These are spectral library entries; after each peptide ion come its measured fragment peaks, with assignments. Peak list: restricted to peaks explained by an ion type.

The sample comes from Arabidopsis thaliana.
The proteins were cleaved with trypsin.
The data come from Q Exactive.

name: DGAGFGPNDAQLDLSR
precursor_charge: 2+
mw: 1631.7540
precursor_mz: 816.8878
mz: [120.082, 173.057, 175.120, 177.104, 201.123, 205.098, 212.103, 244.094, 262.152, 283.105, 301.116, 375.237, 384.151, 487.196, 490.264, 564.789, 593.300, 603.352, 731.410, 802.447, 917.474, 1031.516, 1128.572, 1168.575, 1185.593, 1332.667, 1389.684]
intensity: [39, 15, 31, 11, 9, 9, 9, 21, 16, 7, 25, 31, 8, 10, 25, 26, 11, 27, 27, 43, 23, 15, 63, 11, 100, 9, 8]
label: ["imm(F)", "b2", "y1", "internal GF-CO", "internal LS", "internal GF", "internal PN", "b3", "y2", "b4-H2O", "b4", "y3", "internal GPND", "b6-H2O", "y4", "y10++", "y11++", "y5", "y6", "y7", "y8", "y9", "y10", "y11-NH3", "y11", "y12", "y13"]
Estimated probability: 0.99

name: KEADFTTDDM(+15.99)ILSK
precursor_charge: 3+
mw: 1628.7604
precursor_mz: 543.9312
mz: [120.082, 129.103, 130.087, 147.114, 173.129, 189.088, 201.124, 216.136, 217.083, 234.146, 240.137, 258.146, 263.070, 329.183, 347.231, 376.157, 378.098, 426.201, 427.184, 444.211, 460.317, 491.184, 591.279, 607.352, 658.383, 674.316, 692.326, 722.378, 773.407, 837.407, 874.455, 938.455, 1023.433]
intensity: [100, 82, 32, 46, 13, 8, 16, 11, 5, 55, 14, 13, 10, 7, 37, 9, 22, 11, 15, 46, 16, 11, 43, 14, 14, 24, 14, 22, 25, 33, 18, 20, 8]
label: ["imm(F)", "y1-H2O", "y1-NH3", "y1", "internal LS-CO", "internal TD-CO", "internal LS", "y2-H2O", "internal TD", "y2", "b2-H2O", "b2", "internal DM(+15.99)", "b3", "y3", "internal DM(+15.99)I", "internal DDM(+15.99)", "b4-H2O", "b4-NH3", "b4", "y4", "internal DDM(+15.99)I", "b5", "y5", "y6-CH4SO", "b6-H2O", "b6", "y6", "y7-CH4SO", "y7", "y8-CH4SO", "y8", "b9"]
Estimated probability: 0.99

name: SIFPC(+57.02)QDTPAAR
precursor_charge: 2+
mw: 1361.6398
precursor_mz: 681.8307
mz: [120.082, 158.093, 173.129, 175.120, 201.125, 230.097, 240.135, 258.092, 386.152, 414.248, 451.200, 459.713, 499.727, 501.180, 508.238, 515.298, 581.772, 630.323, 741.359, 758.384, 918.413, 998.450, 1015.468, 1162.536]
intensity: [51, 23, 55, 14, 43, 12, 3, 21, 7, 20, 6, 13, 5, 8, 76, 35, 23, 22, 5, 35, 39, 3, 100, 15]
label: ["imm(F)", "y1-NH3", "a2", "y1", "b2", "internal PC(+57.02)-CO", "internal PAA", "internal PC(+57.02)", "internal PC(+57.02)Q", "y4", "y8-NH3++", "y8++", "y9-NH3++", "internal PC(+57.02)QD", "y9++", "y5", "y10++", "y6", "y7-NH3", "y7", "y8", "y9-NH3", "y9", "y10"]
Estimated probability: 0.99

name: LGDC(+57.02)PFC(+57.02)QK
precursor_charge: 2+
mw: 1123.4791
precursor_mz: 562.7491
mz: [120.082, 129.103, 130.087, 133.044, 143.119, 147.114, 171.114, 173.057, 217.135, 245.130, 248.072, 257.162, 258.146, 275.173, 276.066, 286.141, 289.098, 333.088, 340.169, 405.162, 418.178, 420.181, 435.204, 446.171, 533.222, 582.276, 662.303, 679.328, 822.334, 839.359, 954.388, 993.401, 994.386, 1011.410]
intensity: [9, 21, 11, 24, 8, 14, 20, 3, 5, 6, 8, 5, 8, 6, 12, 24, 7, 10, 5, 20, 12, 6, 36, 5, 10, 15, 7, 100, 9, 24, 13, 3, 4, 46]
label: ["imm(F)", "y1-H2O", "y1-NH3", "imm(C(cam))", "a2", "y1", "b2", "internal GD", "internal PF-CO", "internal PF", "internal DC(+57.02)-CO", "y2-H2O", "a3", "y2", "internal DC(+57.02)", "b3", "internal C(+57.02)Q", "internal GDC(+57.02)", "y5++", "internal C(+57.02)PF", "y3-NH3", "y6++", "y3", "b4", "internal PFC(+57.02)Q", "y4", "y5-NH3", "y5", "y6-NH3", "y6", "y7", "y8-H2O", "y8-NH3", "y8"]
Estimated probability: 0.99